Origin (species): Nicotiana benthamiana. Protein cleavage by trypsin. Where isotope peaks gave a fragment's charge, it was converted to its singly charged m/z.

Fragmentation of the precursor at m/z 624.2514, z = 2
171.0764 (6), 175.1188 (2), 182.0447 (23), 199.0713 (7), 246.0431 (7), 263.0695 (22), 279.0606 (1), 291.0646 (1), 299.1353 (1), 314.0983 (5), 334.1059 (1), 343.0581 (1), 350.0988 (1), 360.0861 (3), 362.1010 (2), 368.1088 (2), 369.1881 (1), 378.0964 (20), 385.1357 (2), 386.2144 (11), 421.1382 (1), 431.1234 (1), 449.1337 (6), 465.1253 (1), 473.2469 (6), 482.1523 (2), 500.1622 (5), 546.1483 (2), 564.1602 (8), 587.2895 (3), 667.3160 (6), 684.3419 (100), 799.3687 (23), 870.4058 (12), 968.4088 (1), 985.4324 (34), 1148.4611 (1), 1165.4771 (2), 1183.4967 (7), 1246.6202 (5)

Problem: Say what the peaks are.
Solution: y1 +R = 175.1188 | y3 +PN = 386.2144 | y4 +S = 473.2469 | y5 +N = 587.2895 | y6 +P = 684.3419 | y7 +D = 799.3687 | y8 +A = 870.4058 | y9 +D = 985.4324 | b2 +DM(ox) = 263.0695 | b3 +D = 378.0964 | b4 +A = 449.1337 | b5 +D = 564.1602 | y3-NH3 = 369.1881 | y6-NH3 = 667.3160 | y9-NH3 = 968.4088 | b2-CH4SO = 199.0713 | b3-CH4SO = 314.0983 | b3-H2O = 360.0861 | b4-CH4SO = 385.1357 | b4-H2O = 431.1234 | b5-CH4SO = 500.1622 | b5-H2O = 546.1483 | a3 = 350.0988 | a4 = 421.1382 | int PNS = 299.1353 | int M(ox)DA = 334.1059

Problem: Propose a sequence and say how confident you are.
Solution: DM(ox)DADPNSPNR
Estimated confidence: 0.99

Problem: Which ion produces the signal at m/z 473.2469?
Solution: m/z 473.2469 represents y4, namely the last 4 residues (SPNR), charge 1+.